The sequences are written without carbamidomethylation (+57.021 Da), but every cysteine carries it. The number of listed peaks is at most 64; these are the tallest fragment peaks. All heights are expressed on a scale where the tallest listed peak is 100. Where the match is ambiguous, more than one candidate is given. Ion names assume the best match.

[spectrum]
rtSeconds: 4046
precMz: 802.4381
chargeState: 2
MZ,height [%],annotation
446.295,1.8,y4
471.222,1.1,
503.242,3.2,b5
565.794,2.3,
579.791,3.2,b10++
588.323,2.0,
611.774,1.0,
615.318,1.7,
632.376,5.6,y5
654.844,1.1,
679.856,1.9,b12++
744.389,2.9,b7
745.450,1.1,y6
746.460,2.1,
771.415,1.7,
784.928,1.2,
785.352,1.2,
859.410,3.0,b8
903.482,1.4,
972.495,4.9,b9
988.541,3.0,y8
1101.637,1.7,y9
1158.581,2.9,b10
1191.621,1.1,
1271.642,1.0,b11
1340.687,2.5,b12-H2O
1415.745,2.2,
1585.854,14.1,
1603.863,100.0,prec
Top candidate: KTGTDLQDLWISVK, firm
Mods: none
Molecular formula: C72H118N18O23
Calculated monoisotopic mass: 1602.8617 Da
Intensity explained: 80%
Bond coverage: 8 of 13
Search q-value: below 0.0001
Protein match: Uncharacterized protein LOC113062370 (LOC113062370, A0A6P6LTZ2)

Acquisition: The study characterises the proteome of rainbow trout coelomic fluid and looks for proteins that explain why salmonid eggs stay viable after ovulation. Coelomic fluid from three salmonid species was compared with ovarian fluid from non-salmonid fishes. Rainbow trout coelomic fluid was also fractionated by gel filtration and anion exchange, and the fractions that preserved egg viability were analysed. Cleavage enzyme: trypsin. Note that the instrument was timsTOF Pro.